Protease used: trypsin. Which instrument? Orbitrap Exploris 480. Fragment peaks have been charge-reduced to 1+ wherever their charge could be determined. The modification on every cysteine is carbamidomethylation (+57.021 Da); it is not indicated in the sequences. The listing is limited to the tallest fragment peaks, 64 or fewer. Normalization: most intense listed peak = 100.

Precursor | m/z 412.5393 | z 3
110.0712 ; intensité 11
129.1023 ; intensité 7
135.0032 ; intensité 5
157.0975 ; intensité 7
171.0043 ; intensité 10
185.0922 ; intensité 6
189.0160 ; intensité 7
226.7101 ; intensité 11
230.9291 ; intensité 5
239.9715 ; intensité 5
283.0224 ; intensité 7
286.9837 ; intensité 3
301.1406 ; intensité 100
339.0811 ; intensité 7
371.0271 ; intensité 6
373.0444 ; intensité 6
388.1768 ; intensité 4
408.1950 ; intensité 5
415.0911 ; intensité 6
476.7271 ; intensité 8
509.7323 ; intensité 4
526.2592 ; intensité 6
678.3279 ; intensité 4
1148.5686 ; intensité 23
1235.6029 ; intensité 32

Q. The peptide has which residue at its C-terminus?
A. Lysine (K)

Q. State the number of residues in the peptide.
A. Residues: 11.

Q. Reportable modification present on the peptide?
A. The answer is no.

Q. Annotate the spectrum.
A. 1235.60 precursor | 1148.57 y10 | 110.07 H immonium | 476.73 y8++ | 129.10 y1-H2O | 157.10 a2 | 185.09 b2 | 526.26 y9++ | 408.20 y7++ | 678.33 y6 | 509.73 b9++

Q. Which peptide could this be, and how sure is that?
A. SPVHHHEGHAK
Confidence: 99%

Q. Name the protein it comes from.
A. Ubiquitin carboxyl-terminal hydrolase 20 (USP20, Q9Y2K6), residues 394 to 404.

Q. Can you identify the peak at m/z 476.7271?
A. The ion y8++ accounts for m/z 476.7271: the last 8 residues (HHHEGHAK), charge 2+.

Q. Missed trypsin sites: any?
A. Missed cleavages: none.

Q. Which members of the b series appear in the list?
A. b2 and b9.